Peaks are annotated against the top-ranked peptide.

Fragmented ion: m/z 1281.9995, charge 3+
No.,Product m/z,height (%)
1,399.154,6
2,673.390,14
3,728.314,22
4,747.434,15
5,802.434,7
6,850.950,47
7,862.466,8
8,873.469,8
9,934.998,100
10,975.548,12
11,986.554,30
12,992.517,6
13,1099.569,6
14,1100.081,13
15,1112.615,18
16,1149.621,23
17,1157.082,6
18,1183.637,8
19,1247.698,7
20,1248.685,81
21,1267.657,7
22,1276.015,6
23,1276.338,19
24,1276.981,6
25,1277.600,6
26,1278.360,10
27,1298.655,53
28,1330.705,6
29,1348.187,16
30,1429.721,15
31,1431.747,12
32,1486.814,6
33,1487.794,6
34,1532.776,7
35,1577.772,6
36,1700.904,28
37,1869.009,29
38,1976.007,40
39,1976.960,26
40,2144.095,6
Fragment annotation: 747.434 -> y7, 862.466 -> y8 +D, 975.548 -> y9 +L, 1112.615 -> y10 +H, 1183.637 -> y11 +A, 1330.705 -> y12 +F, 1431.747 -> y13 +T, 1700.904 -> y16 +PAT, 850.950 -> y16++, 1869.009 -> y18 +PA, 934.998 -> y18++, 992.517 -> y19++ +D, 1099.569 -> y21++ +LT, 1157.082 -> y22++ +D, 1298.655 -> y25++ +PAD, 1348.187 -> y26++ +V, 1429.721 -> y27++ +Y, 673.390 -> b7, 802.434 -> b8 +Q[+0.9840], 873.469 -> b9 +A, 986.554 -> b10 +I, 1149.621 -> b11 +Y, 1248.685 -> b12 +V, 1976.007 -> b19, 2144.095 -> b21 +PA, 1577.772 -> y30-NH3++, 1276.015 -> precursor-H2O+++, 1276.338 -> precursor-NH3+++, 399.154 -> internal-PADD
Candidate sequences:
#1 KGSITSVQ[+0.9840]AIYVPADDLTDPAPATTFAHLDATTVLSR [confident, 98%]
Elemental formula: C170H271N43O58
Calculated monoisotopic mass: 3842.9578 Da
Intensity explained: 84%
Backbone bonds with an ion: 18 of 36
Species: Mus musculus
Order not fixed by the main ion series: K1-V7, P13-D15, L17-T18, P20-A21, P22-T24, A31-R37

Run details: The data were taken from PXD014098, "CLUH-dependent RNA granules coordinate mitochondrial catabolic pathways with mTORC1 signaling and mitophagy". Sample organism: Mus musculus. Proteins extracted in 4% SDS, acetone precipitated, reduced/alkylated, LysC/trypsin digested, SDB-RPS StageTip desalted; Easy nLC 1000 with 50 cm C18 column, 240 min gradient, Q Exactive Plus DDA top10 HCD; MaxQuant LFQ. Recorded for this sample: material: primary hepatocytes; genotype: liver-specific Cluh knockout. The peptides result from digestion with trypsin. Fragmentation was carried out by HCD.